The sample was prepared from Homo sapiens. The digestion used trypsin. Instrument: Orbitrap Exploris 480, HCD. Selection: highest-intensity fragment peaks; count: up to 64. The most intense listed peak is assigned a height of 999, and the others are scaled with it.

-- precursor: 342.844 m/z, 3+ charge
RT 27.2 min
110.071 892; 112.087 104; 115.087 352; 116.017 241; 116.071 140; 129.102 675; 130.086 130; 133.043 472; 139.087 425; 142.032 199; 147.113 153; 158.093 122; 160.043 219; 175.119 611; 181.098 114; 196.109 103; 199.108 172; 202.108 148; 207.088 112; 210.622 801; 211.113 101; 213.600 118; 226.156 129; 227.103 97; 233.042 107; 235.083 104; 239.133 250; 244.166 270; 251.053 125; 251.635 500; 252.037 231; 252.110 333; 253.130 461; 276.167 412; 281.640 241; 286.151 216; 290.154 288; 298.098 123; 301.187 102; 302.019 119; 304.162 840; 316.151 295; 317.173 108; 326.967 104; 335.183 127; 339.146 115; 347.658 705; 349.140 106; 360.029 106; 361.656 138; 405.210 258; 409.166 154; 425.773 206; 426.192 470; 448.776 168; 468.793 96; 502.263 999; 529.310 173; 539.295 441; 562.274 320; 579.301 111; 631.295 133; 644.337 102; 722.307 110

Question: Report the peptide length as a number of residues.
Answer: A total of 8 residues.

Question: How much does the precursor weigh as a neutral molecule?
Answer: 1025.510 Da, from (m/z − 1.00728) × 3.

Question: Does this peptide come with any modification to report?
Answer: Yes, this peptide carries carbamidomethylation on C2.

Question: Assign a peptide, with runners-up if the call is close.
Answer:
1) KC(+57.02)HVPETR (confidence 99%)

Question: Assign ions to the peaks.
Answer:
110.07 → H immonium
112.09 → R-17 immonium
133.04 → C(cam) immonium
158.09 → y1-17
175.12 → y1
213.60 → b3^2
251.64 → y4^2
276.17 → y2
405.21 → y3
409.17 → b3-17
426.19 → b3
502.26 → y4

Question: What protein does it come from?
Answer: Thimet oligopeptidase (THOP1, P52888), residues 230 to 237.

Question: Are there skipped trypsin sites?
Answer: Yes, 1; the enzyme did not cut after K1.